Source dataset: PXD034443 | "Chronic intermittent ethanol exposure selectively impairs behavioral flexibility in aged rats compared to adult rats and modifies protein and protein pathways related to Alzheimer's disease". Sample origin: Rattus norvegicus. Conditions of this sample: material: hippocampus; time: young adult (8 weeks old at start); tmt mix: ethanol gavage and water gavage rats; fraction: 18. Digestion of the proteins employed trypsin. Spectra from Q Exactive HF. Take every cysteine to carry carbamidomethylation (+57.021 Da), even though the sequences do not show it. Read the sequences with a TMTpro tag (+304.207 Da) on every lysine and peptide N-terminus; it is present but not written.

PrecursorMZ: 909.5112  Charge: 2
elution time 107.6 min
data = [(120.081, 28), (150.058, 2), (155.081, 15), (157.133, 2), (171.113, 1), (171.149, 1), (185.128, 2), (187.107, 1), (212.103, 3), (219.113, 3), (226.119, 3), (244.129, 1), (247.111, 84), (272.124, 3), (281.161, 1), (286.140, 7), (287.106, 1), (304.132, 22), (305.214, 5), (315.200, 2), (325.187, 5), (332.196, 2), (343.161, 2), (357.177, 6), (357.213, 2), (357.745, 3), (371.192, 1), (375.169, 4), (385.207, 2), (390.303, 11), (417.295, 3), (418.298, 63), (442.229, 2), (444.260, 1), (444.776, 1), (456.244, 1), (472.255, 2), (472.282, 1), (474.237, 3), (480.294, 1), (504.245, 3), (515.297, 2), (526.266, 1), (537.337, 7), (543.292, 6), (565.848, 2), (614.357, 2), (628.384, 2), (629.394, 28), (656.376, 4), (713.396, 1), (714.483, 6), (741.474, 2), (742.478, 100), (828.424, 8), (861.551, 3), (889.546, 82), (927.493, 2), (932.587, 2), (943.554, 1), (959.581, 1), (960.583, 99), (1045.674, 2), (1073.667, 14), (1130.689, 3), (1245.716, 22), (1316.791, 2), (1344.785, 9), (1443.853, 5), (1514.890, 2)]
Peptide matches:
- IPNIFAIGDVVAGPM [99%]
Modifications: only the fixed ones; Theoretical neutral mass: 1817.0082 Da; Mass error: -0.2 ppm; Bonds covered: 13 of 14; From protein: Dihydrolipoyl dehydrogenase, mitochondrial (Dld, Q6P6R2); Position in protein: 347-361; Organism: Rattus norvegicus; Precursor neutral mass: 1817.008 Da; Termini: one end was not made by the enzyme; Residues whose order the peaks leave open: P2-N3
Annotation:
* 150.058 = y1 +M
* 247.111 = y2 +P
* 304.132 = y3 +G
* 375.169 = y4 +A
* 474.237 = y5 +V
* 418.298 = b1 +I
* 629.394 = b3 +PN
* 742.478 = b4 +I
* 889.546 = b5 +F
* 960.583 = b6 +A
* 1073.667 = b7 +I
* 1130.689 = b8 +G
* 1245.716 = b9 +D
* 1344.785 = b10 +V
* 1443.853 = b11 +V
* 1514.890 = b12 +A
* 943.554 = b6-NH3
* 390.303 = a1
* 714.483 = a4
* 861.551 = a5
* 932.587 = a6
* 1045.674 = a7
* 1316.791 = a10
* 155.081 = GP internal
* 157.133 = AI-CO internal
* 171.113 = IG internal
* 185.128 = AI internal
* 212.103 = PN internal
* 219.113 = FA internal
* 226.119 = AGP internal
* 272.124 = GDV internal
* 286.140 = IGD internal
* 325.187 = PNI internal
* 332.196 = IFA internal
* 357.177 = AIGD internal
* 371.192 = GDVV internal
* 385.207 = IGDV internal
* 472.255 = PNIF internal
* 543.292 = PNIFA internal
* 656.376 = PNIFAI internal
* 120.081 = imm F
* 305.214 = whole tag